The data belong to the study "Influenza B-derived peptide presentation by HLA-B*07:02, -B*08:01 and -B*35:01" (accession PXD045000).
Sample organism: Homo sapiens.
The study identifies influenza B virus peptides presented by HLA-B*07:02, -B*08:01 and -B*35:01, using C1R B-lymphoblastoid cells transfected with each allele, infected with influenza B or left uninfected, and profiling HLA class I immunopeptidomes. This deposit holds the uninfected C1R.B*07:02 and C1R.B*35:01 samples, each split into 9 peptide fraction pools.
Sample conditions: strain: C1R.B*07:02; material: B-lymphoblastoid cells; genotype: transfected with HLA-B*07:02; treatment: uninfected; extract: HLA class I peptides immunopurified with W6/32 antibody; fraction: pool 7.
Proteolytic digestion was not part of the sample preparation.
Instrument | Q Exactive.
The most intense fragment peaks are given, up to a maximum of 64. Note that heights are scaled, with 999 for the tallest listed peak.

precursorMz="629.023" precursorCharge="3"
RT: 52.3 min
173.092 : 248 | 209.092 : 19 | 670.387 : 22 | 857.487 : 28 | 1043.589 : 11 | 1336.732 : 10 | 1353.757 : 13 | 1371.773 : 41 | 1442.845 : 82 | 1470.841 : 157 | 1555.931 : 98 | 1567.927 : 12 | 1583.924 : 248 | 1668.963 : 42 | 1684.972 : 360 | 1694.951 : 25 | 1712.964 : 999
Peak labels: 173.09 (y2), 670.39 (b6), 1353.76 (b12-H2O), 1371.77 (b12), 1442.85 (a13), 1470.84 (b13), 1555.93 (a14), 1583.92 (b14), 1684.97 (a15), 1694.95 (b15-H2O), 1712.96 (b15)
Peptide call: LTRAVEPLRTFSVLEPG
Assignment confidence: probable, 90%
Modified residues: none
Formula: C85H141N23O25
Theoretical neutral mass: 1884.0469 Da
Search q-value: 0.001
Organism: Homo sapiens
Residues whose order the peaks leave open: L1-E6, P7-S12, P16-G17